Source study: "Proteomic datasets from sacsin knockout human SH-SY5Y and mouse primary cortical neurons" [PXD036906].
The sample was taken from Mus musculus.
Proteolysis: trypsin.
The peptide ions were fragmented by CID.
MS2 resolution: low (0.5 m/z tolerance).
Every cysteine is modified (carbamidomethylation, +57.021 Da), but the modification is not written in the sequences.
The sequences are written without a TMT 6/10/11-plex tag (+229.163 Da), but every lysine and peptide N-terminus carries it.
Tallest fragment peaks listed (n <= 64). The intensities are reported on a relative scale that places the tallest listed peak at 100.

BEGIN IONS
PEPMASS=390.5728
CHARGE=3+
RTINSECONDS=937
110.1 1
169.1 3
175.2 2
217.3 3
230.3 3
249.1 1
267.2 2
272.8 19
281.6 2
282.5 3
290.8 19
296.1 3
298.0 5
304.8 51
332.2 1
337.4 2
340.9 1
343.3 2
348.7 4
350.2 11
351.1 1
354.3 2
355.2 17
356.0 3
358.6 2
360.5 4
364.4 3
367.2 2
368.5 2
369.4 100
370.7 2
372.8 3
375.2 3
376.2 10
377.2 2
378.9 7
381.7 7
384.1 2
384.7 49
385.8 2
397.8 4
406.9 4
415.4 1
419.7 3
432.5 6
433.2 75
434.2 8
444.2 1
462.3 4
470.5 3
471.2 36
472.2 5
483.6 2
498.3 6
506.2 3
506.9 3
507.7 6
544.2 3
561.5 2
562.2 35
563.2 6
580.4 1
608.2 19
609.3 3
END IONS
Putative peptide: NPPAQGK
Match probability: 75%
Other candidates: something else, probability 25%
Observed mass: 1168.697 Da
Peak identities:
ion	m/z
b5++	369.4
y2	433.2
parent-H2O+++	384.7
y1	376.2
y2 isotope	434.2
y3	561.5
y1 isotope	377.2